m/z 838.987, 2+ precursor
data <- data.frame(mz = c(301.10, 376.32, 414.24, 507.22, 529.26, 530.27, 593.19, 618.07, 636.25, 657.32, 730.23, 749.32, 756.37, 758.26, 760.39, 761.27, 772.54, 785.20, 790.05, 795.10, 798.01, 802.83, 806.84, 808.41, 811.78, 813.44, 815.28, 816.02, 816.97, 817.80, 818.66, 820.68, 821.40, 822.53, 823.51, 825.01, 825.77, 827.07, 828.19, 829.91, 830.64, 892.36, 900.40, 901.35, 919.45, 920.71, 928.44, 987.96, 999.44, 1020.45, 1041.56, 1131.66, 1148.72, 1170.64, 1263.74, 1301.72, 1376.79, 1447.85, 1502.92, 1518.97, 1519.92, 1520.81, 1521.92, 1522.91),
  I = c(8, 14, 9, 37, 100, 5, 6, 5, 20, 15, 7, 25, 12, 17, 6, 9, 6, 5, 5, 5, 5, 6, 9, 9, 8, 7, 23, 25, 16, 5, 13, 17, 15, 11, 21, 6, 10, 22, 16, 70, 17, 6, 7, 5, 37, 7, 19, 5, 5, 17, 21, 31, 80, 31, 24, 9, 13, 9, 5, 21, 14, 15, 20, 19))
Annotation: y1 +K[+229.1629] (376.32), y2 +M (507.22), y3 +E (636.25), y4 +L (749.32), y6 +GL (919.45), y7 +T (1020.45), y8 +Q (1148.72), y9 +D (1263.74), y10 +L (1376.79), b1 +[+229.1629]-A (301.10), b2 +L (414.24), b3 +D (529.26), b4 +Q (657.32), b5 +T (758.26), b6 +G (815.28), b7 +L (928.44), b8 +L (1041.56), b9 +E (1170.64), b10 +M (1301.72), a7 (900.40), prec-H2O(2+) (829.91), b3 M+1 (530.27)
Best candidate: [+229.1629]-ALDQTGLLEMK[+229.1629] [99%]
Share of listed intensity explained: 56% | Backbone bonds with an ion: 10 of 10 | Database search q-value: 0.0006 | Observed mass: 1675.959 Da | Cleavage: one end was not made by the enzyme | Order not fixed by the main ion series: none

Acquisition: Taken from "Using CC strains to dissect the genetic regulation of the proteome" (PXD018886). Sample organism: Mus musculus. Recorded for this sample: material: liver; strain: Collaborative Cross inbred strains (mixed); mixed: 10 Collaborative Cross mice of both sexes plus pooled reference channel. Digestion protease: trypsin. Instrument and fragmentation method: Orbitrap Fusion Lumos, CID. Fragment m/z values are accurate only to about 0.5.